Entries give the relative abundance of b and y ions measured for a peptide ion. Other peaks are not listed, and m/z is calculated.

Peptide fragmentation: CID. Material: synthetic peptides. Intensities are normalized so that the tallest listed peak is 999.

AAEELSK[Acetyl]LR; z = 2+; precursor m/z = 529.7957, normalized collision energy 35
'175.119': 140 y1
'272.124': 100 b3
'273.174': 10 y4^2
'288.203': 430 y2
'329.716': 30 y5^2
'386.198': 10 b7^2
'401.167': 170 b4
'442.740': 30 b8^2
'458.309': 579 y3
'458.759': 150 y7^2
'494.277': 70 y8^2
'514.251': 579 b5
'545.341': 999 y4
'601.283': 170 b6
'658.425': 430 y5
'771.388': 240 b7
'787.467': 310 y6
'884.472': 280 b8
'916.510': 80 y7

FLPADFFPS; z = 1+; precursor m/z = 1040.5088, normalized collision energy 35
'544.277': 50 b5
'691.345': 150 b6
'780.356': 370 y7
'838.413': 999 b7
'935.466': 40 b8

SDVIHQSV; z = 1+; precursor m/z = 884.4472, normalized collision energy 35
'302.135': 10 b3
'333.177': 20 y3
'470.236': 320 y4
'552.278': 410 b5
'583.320': 90 y5
'680.336': 999 b6
'682.388': 200 y6
'767.368': 519 b7

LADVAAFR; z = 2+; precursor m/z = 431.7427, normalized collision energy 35
'175.119': 120 y1
'185.128': 330 b2
'300.155': 240 b3
'322.187': 120 y2
'339.682': 30 y6^2
'375.201': 20 y7^2
'393.224': 330 y3
'399.224': 340 b4
'464.262': 779 y4
'470.261': 180 b5
'541.298': 70 b6
'563.330': 190 y5
'678.357': 999 y6
'688.366': 30 b7
'749.394': 90 y7

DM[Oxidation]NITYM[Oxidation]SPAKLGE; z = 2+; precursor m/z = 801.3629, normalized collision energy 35
'263.070': 70 b2
'318.166': 130 y3
'377.113': 180 b3
'446.261': 150 y4
'490.197': 350 b4
'517.298': 30 y5
'556.768': 90 y10^2
'591.244': 120 b5
'613.310': 10 y11^2
'614.351': 410 y6
'642.784': 150 b11^2
'670.332': 220 y12^2
'699.326': 639 b12^2
'701.383': 450 y7
'727.836': 759 b13^2
'743.849': 190 y13^2
'754.308': 80 b6
'848.418': 250 y8
'901.343': 280 b7
'988.375': 240 b8
'1011.482': 310 y9
'1085.428': 20 b9
'1112.529': 999 y10
'1156.465': 210 b10
'1225.613': 80 y11
'1284.560': 360 b11
'1339.656': 130 y12
'1397.644': 50 b12

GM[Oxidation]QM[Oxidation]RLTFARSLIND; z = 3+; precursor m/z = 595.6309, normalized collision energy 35
'248.088': 70 y2
'361.172': 90 y3
'375.175': 30 b6^2
'425.699': 100 b7^2
'468.251': 10 y8^2
'474.256': 20 y4
'480.158': 10 b4
'499.233': 50 b8^2
'518.775': 20 y9^2
'534.752': 30 b9^2
'561.288': 20 y5
'575.317': 40 y10^2
'612.802': 40 b10^2
'656.318': 50 b11^2
'712.860': 509 b12^2
'717.389': 20 y6
'749.343': 20 b6
'769.403': 999 b13^2
'788.426': 30 y7
'790.914': 30 y13^2
'826.424': 310 b14^2
'850.391': 10 b7
'935.495': 30 y8
'1036.542': 10 y9

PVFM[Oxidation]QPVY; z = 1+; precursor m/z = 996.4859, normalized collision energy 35
'344.197': 70 b3
'378.202': 60 y3
'491.232': 150 b4
'506.261': 80 y4
'619.291': 999 b5
'653.296': 70 y5
'716.344': 80 b6
'800.365': 110 y6
'815.412': 859 b7

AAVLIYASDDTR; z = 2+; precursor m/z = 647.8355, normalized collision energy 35
'242.150': 100 b3
'276.167': 70 y2
'355.234': 260 b4
'391.194': 50 y3
'468.318': 450 b5
'506.221': 250 y4
'527.264': 30 y9^2
'576.798': 80 y10^2
'593.253': 500 y5
'631.381': 350 b6
'664.290': 440 y6
'702.419': 390 b7
'789.451': 180 b8
'827.353': 999 y7
'904.477': 50 b9
'940.437': 310 y8
'1019.504': 60 b10
'1053.521': 130 y9
'1120.552': 30 b11

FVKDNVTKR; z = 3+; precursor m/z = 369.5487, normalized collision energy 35
'175.119': 290 y1
'202.634': 50 y3^2
'247.144': 90 b2
'252.169': 40 y4^2
'303.214': 150 y2
'309.190': 340 y5^2
'352.192': 180 b6^2
'375.239': 10 b3
'402.716': 50 b7^2
'404.262': 480 y3
'430.751': 999 y7^2
'466.764': 60 b8^2
'480.285': 440 y8^2
'490.266': 180 b4
'503.330': 30 y4
'604.309': 130 b5
'617.373': 30 y5
'703.377': 30 b6
'732.400': 60 y6

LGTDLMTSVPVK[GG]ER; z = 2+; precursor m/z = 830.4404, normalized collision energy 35
'304.162': 10 y2
'387.187': 30 b4
'500.271': 50 b5
'546.299': 50 y3
'631.312': 50 b6
'645.368': 20 y4
'694.864': 10 y11^2
'732.360': 30 b7
'742.421': 999 y5
'743.385': 220 b13^2
'745.388': 50 y12^2
'773.898': 50 y13^2
'819.392': 10 b8
'841.489': 150 y6
'918.460': 70 b9
'928.521': 220 y7
'1029.569': 310 y8
'1160.609': 160 y9
'1273.693': 20 y10
'1356.719': 10 b12
'1485.762': 10 b13

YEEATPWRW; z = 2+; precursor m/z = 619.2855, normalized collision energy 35
'205.097': 54 y1
'293.113': 218 b2
'322.669': 36 y4^2
'361.198': 73 y2
'422.156': 109 b3
'473.233': 36 y7^2
'493.193': 145 b4
'517.241': 200 b8^2
'537.754': 36 y8^2
'547.278': 91 y3
'594.241': 490 b5
'644.330': 999 y4
'745.378': 272 y5
'816.415': 200 y6
'945.458': 327 y7
'1033.474': 145 b8

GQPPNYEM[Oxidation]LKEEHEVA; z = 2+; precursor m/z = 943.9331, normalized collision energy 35
'785.354': 20 b13^2
'841.405': 20 y7
'849.875': 70 b14^2
'851.393': 999 y14^2
'899.409': 150 b15^2
'1604.726': 10 y13
'1701.779': 10 y14

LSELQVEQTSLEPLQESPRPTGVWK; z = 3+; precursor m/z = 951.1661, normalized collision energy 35
'330.166': 30 b3
'443.250': 40 b4
'470.772': 30 y8^2
'514.288': 20 y9^2
'571.309': 40 b5
'578.809': 30 y10^2
'590.330': 10 y5
'642.838': 30 y11^2
'670.377': 100 b6
'687.382': 20 y6
'747.907': 569 y13^2
'799.420': 50 b7
'812.428': 320 y14^2
'868.970': 170 y15^2
'912.486': 430 y16^2
'927.478': 80 b8
'940.536': 40 y8
'963.010': 280 y17^2
'1027.039': 190 y18^2
'1027.568': 200 y9
'1028.526': 90 b9
'1083.058': 210 b19^2
'1091.561': 999 y19^2
'1115.558': 30 b10
'1141.095': 639 y20^2
'1156.611': 10 y10
'1205.124': 390 y21^2
'1210.619': 50 b22^2
'1228.642': 50 b11
'1261.666': 160 y22^2
'1326.187': 40 y23^2
'1357.685': 50 b12
'1494.806': 20 y13

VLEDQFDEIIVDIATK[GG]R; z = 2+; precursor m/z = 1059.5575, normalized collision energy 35
'342.202': 10 b3
'417.257': 50 y2
'457.229': 40 b4
'518.305': 180 y3
'571.848': 20 y9^2
'585.288': 50 b5
'589.342': 440 y4
'702.426': 470 y5
'732.356': 80 b6
'767.417': 10 y12^2
'817.453': 939 y6
'831.446': 80 y13^2
'847.383': 130 b7
'888.960': 110 y14^2
'916.521': 879 y7
'953.481': 130 y15^2
'972.502': 40 b16^2
'976.426': 180 b8
'1010.023': 30 y16^2
'1029.605': 999 y8
'1089.510': 330 b9
'1142.689': 340 y9
'1202.594': 250 b10
'1271.732': 260 y10
'1301.662': 150 b11
'1386.759': 360 y11
'1416.689': 120 b12
'1529.773': 60 b13
'1533.827': 220 y12
'1600.810': 40 b14
'1661.886': 40 y13
'1776.913': 20 y14
'1905.955': 10 y15
'1943.996': 40 b16